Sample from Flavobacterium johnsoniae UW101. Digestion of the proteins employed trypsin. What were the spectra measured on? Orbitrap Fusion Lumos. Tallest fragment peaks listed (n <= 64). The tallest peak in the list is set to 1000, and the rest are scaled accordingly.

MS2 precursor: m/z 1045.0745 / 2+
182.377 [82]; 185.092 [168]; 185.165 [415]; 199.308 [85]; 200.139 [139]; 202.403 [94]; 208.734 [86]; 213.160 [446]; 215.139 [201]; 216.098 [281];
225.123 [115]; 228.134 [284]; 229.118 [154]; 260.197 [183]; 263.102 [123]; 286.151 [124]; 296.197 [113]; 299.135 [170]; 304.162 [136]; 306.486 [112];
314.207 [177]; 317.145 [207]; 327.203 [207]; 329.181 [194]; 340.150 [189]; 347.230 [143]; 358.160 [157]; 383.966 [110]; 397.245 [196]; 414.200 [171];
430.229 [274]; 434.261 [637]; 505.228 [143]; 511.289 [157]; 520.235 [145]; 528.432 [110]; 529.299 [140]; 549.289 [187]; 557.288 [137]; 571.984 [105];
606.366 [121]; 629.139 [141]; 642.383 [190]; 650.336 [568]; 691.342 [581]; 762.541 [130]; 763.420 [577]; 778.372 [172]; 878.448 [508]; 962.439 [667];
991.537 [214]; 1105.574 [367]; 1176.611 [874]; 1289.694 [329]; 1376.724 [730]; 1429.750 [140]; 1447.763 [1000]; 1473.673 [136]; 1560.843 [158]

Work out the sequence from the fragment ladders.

Neutral mass 2088.134 Da (precursor m/z 1045.0745, 2+).

The y-ion series, read from the C-terminus, with a start of 19.018 (water plus a proton):
y2 260.197: +241.179 = maybe K + L/I; order not shown
y3 347.230: +87.033 = S
y4 434.261: +87.031 = S
y5 549.289: +115.028 = D
y6 650.336: +101.047 = T
y7 763.420: +113.084 = L/I
y8 878.448: +115.028 = D
y9 991.537: +113.089 = L/I
y10 1105.574: +114.037 = N
y11 1176.611: +71.037 = A
y12 1289.694: +113.083 = L/I
y13 1376.724: +87.030 = S
y14 1447.763: +71.039 = A
y15 1560.843: +113.080 = L/I
Delta mass, final y ion to intact peptide (MH+): 528.30 = an unread stretch

b ladder as read from the N-terminus, with a proton (1.007) as the base:
b2 213.160: +212.153 = maybe L/I + V; order not shown
b3 314.207: +101.047 = T
b5 529.299: +215.092 = maybe N + T, or Q + S; order not shown
b6 642.383: +113.084 = L/I

Putting the steps together: (212.153 Da)T(215.092 Da)LASLANLDLTDSS(241.179 Da). This is not a full sequence. L is written for L/I.

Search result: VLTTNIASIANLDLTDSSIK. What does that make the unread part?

VL weighs 212.152, for the gap of 212.153.
TN weighs 215.091, for the gap of 215.092.
IK weighs 241.179, for the gap of 241.179.
Total: 2088.131 Da calculated, 2088.134 Da from the precursor.

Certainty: 99%
Annotation:
* 185.17 = a2
* 200.14 = int. NI-CO
* 213.16 = b2
* 215.14 = int. LT
* 216.10 = int. TN
* 228.13 = int. NI
* 229.12 = int. LD
* 260.20 = y2
* 296.20 = b3-H2O
* 299.14 = int. TTN-H2O
* 314.21 = b3
* 317.15 = int. TTN
* 329.18 = int. TNI
* 347.23 = y3
* 397.25 = b4-H2O
* 414.20 = int. ANLD
* 430.23 = int. LTTN
* 434.26 = y4
* 511.29 = b5-H2O
* 529.30 = b5
* 549.29 = y5
* 642.38 = b6
* 650.34 = y6
* 763.42 = y7
* 878.45 = y8
* 991.54 = y9
* 1105.57 = y10
* 1176.61 = y11
* 1289.69 = y12
* 1376.72 = y13
* 1429.75 = y14-H2O
* 1447.76 = y14
* 1560.84 = y15